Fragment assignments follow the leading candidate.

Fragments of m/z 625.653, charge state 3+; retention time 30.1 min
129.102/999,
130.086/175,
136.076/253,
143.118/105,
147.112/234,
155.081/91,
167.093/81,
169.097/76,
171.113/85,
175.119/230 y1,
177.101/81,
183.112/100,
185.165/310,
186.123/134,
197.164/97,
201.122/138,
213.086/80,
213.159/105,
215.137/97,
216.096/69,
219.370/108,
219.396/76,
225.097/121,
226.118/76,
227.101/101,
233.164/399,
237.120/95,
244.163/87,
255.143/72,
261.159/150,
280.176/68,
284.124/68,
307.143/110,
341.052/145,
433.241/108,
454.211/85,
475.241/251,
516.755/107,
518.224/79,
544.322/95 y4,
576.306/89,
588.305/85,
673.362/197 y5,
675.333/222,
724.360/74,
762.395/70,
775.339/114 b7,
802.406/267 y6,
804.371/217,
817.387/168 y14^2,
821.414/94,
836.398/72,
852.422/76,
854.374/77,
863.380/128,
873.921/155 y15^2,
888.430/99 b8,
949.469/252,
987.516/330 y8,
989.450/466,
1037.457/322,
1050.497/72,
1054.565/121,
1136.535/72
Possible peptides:
1. KLSDDN(deam)TIGKEEIQQR (prob. 0.90)
Modifications: deamidation on N6 | Monoisotopic mass: 1873.9381 Da | Bond coverage: 8 of 15 | Neutral mass: 1873.937 Da

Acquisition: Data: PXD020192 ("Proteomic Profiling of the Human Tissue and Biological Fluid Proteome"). The sample comes from Homo sapiens. Conditions of this sample: material: medulla oblongata; clinical group: normal. Protein cleavage by trypsin. Instrument used: Q Exactive HF. Fragmentation used: HCD.